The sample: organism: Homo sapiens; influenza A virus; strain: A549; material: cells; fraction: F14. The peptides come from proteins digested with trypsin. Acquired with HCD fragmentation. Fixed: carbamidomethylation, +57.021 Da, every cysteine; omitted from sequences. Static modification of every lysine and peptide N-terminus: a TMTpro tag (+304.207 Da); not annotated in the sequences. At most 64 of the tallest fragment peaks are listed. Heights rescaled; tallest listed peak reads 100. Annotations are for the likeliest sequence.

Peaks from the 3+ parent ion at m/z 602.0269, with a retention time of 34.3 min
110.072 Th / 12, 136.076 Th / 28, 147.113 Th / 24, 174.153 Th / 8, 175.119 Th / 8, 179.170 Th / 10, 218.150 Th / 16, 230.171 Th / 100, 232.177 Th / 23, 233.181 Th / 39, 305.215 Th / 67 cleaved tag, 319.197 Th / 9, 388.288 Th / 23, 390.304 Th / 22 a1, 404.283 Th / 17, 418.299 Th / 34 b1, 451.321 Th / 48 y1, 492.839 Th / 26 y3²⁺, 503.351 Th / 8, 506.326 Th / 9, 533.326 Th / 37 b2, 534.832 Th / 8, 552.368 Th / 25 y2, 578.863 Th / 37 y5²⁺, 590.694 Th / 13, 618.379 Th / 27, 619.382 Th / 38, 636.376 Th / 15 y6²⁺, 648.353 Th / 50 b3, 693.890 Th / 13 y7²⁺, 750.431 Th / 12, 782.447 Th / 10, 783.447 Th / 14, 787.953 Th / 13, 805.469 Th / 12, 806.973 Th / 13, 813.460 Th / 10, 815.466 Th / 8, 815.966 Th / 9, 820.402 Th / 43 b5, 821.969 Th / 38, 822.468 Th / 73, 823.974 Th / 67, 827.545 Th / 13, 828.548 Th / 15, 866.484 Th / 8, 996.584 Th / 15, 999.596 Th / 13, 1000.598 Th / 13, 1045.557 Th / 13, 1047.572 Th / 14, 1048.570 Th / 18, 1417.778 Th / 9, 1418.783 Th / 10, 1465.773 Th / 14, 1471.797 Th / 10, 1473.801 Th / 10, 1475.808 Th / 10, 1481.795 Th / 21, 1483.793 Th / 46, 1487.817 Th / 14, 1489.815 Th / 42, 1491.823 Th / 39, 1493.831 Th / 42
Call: IDDGDKTK (99%)
Formula: C60[13C]21H137N13[15N]6O25 | Monoisotopic mass: 1803.0560 Da | Explained intensity: 28% | Bonds covered: 6 of 7 | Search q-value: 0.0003 | Taxon: Homo sapiens